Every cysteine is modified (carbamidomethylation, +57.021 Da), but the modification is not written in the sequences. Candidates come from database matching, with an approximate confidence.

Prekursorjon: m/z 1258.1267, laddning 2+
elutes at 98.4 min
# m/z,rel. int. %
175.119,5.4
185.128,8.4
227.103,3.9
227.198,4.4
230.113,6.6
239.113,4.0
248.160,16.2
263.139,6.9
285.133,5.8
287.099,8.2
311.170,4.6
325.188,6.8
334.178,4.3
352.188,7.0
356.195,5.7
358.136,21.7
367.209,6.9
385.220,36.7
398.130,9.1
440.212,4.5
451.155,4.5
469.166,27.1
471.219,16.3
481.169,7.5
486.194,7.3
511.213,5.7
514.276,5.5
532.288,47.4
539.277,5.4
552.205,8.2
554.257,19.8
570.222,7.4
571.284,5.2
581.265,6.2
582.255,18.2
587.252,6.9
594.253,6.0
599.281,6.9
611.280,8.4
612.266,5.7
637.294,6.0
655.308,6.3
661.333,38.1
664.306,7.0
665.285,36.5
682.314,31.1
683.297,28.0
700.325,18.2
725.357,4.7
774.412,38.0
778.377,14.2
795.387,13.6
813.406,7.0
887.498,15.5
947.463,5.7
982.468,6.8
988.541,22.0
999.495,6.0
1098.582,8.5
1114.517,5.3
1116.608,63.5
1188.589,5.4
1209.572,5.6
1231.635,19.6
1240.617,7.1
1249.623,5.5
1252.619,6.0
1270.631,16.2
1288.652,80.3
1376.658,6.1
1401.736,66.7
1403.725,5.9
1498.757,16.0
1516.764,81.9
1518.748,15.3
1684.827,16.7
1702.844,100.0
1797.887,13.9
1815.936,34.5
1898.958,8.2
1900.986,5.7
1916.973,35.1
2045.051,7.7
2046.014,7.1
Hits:
1) IAGNDGATLWDLGDGATLLEFHTK 0.99
Mods: none | Formula: C112H171N29O37 | Precursor mass error: -0.1 ppm | Share of listed intensity explained: 76% | Bond coverage: 18 of 23 | Species: Myxococcus xanthus
Fragment assignments: {"b2": 185.128, "int. GAT": 230.113, "int. HT": 239.113, "y2": 248.160, "int. FH": 285.133, "int. GND": 287.099, "b4": 356.195, "int. AGND": 358.136, "y3-H2O": 367.209, "y3": 385.220, "b5": 471.219, "b6-NH3": 511.213, "y4-H2O": 514.276, "y4": 532.288, "a7": 571.284, "b7-H2O": 581.265, "b7-NH3": 582.255, "b7": 599.281, "y5": 661.333, "b8-H2O": 682.314, "b8-NH3": 683.297, "b8": 700.325, "y6": 774.412, "b9-H2O": 795.387, "b9": 813.406, "y7": 887.498, "b10-NH3": 982.468, "y8": 988.541, "b10": 999.495, "y10-H2O": 1098.582, "b11": 1114.517, "y10": 1116.608, "b12-H2O": 1209.572, "y11": 1231.635, "precursor-NH3^2+": 1249.623, "y12-H2O": 1270.631, "y12": 1288.652, "y13": 1401.736, "y14-H2O": 1498.757, "y14": 1516.764, "y15-H2O": 1684.827, "y15": 1702.844, "y16": 1815.936, "y17-H2O": 1898.958, "y17": 1916.973, "y19": 2045.051}

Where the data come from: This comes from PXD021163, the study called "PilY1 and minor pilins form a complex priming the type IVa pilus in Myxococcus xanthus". Species sampled: Myxococcus xanthus DK 1622. Proteolysis: trypsin. Analysis was carried out on Q Exactive.